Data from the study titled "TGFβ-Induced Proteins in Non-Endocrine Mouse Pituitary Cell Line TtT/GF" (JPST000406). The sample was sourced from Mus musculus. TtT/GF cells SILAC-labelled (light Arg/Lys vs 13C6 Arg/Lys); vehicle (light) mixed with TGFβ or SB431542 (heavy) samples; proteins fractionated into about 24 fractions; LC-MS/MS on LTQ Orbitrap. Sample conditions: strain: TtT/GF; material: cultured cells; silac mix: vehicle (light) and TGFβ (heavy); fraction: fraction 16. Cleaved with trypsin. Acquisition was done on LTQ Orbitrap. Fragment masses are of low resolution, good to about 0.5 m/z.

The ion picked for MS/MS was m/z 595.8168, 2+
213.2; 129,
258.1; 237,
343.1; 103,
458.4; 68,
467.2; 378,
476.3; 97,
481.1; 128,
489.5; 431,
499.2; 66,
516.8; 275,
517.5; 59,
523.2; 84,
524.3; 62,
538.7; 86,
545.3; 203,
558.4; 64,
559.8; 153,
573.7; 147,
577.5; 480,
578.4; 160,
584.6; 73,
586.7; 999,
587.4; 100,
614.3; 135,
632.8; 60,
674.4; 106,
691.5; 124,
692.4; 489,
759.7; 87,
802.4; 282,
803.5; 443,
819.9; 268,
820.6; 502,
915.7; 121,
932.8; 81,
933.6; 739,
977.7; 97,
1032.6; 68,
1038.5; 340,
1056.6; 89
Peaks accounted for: 476.3 is y3 +WHK[Label:13C(6)]; 577.5 is y4 +T; 692.4 is y5 +D; 820.6 is y6 +Q; 933.6 is y7 +I; 467.2 is y7++; 1032.6 is y8 +V; 516.8 is y8++; 545.3 is y9++ +G; 258.1 is b3 +TGV; 499.2 is b5 +IQ; 614.3 is b6 +D; 1038.5 is b9 +TWH; 674.4 is y5-H2O; 802.4 is y6-H2O; 343.1 is a4; 586.7 is p-H2O++; 578.4 is y4 13C
Call: TGVIQDTWHK[Label:13C(6)] (99%)
Mods: a heavy SILAC label on K10 | Share of listed intensity explained: 66% | Bonds covered: 8 of 9 | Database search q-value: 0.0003 | Source protein: Ribosome-binding protein 1 (Rrbp1, Q99PL5) | Order taken from the database: W8-H9